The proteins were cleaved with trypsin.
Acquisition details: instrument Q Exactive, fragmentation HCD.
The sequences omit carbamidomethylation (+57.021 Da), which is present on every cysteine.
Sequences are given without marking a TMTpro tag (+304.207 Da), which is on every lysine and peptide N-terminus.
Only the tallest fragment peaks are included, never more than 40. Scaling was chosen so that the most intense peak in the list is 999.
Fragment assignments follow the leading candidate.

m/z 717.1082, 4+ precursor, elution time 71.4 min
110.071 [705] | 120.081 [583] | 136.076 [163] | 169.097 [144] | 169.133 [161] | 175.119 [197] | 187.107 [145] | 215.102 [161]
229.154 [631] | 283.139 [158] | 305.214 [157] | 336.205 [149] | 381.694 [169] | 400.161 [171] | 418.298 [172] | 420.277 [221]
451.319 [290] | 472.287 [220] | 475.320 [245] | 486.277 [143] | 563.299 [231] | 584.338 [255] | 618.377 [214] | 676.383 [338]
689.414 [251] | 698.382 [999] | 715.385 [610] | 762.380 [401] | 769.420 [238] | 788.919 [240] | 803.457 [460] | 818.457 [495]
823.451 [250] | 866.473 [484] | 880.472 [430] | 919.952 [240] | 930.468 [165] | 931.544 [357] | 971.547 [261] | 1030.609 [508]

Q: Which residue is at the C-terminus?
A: Arginine [R].

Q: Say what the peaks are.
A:
y6-CH4SO: 698.382
H immonium: 110.071
b10^2+: 715.385
F immonium: 120.081
b7: 1030.609
b5: 818.457
y8-CH4SO: 866.473
y6: 762.380
b6: 931.544
b8^2+: 584.338
b2: 475.320
b13^2+: 919.952
b11^2+: 788.919
y7-CH4SO: 769.420
y4-CH4SO: 472.287
y1: 175.119
b1: 418.298
internal-HFD: 400.161
y6^2+: 381.694
y8: 930.468
cleaved tag: 305.214
internal-PA: 169.097

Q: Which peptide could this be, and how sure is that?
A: LGIDDLVHFDFM[Oxidation]DPPAPETLM[Oxidation]R
Conf.: confident

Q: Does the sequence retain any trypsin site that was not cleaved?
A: None were missed.